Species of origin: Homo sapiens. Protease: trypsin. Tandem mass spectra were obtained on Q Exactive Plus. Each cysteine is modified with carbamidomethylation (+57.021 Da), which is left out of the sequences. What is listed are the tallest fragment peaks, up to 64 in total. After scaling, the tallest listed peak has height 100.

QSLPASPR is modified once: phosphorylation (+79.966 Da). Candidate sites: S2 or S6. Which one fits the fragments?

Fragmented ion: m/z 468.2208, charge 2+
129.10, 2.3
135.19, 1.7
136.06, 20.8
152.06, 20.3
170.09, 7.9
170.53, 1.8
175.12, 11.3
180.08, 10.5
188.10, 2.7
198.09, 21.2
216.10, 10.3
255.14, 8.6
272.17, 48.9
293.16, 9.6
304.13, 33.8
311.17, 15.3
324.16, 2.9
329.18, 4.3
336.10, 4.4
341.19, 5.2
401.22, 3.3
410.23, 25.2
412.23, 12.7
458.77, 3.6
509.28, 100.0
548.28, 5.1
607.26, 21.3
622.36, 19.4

The location is S6: QSLPAS(ph)PR. Placement on S6 fits b2 at 216.10, y5^2 at 304.13 and y5 at 607.26; placement on S2 does not.

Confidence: firm, 99%
Peak assignments:
mz,ion
175.12,y1
188.10,a2
198.09,b2-18
216.10,b2
255.14,y2-17
272.17,y2
304.13,y5^2
311.17,b3-18
329.18,b3
336.10,internal PAS(ph)
341.19,y3-98
412.23,y4-98
509.28,y5-98
607.26,y5
622.36,y6-98